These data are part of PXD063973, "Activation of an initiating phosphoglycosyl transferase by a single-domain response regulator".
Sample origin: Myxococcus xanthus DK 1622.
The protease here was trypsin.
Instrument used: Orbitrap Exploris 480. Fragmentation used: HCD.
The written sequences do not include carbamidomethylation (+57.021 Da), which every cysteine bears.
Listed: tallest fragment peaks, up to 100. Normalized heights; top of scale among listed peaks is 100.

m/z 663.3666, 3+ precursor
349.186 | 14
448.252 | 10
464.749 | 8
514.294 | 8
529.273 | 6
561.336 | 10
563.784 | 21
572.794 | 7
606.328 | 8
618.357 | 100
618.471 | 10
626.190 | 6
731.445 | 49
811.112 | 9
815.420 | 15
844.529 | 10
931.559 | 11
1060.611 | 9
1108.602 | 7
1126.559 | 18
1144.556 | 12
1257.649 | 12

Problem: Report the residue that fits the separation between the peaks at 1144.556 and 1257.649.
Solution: Gap 113.093: leucine or isoleucine (L/I), residue mass 113.084.

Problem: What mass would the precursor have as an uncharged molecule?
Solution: 1987.078 Da, i.e. (m/z − 1.00728) × 3.

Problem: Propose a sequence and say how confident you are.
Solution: MKQDQLALESLLGLVSSR (confident)

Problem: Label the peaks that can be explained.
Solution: 618.357 y(6), 731.445 y(7), 563.784 b(10)-H2O 2+, 1126.559 b(10)-H2O, 815.420 b(7), 349.186 y(3), 1257.649 b(11), 1144.556 b(10), 931.559 y(9), 561.336 y(5), 448.252 y(4), 844.529 y(8), 1060.611 y(10), 464.749 b(8) 2+, 572.794 b(10) 2+, 529.273 b(9) 2+

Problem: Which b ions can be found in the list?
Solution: b7, b8, b9, b10 and b11.

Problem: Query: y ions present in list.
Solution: y3, y4, y5, y6, y7, y8, y9 and y10.

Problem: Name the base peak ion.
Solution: At m/z 618.357: y(6), corresponding to the last 6 residues (GLVSSR), charge 1+.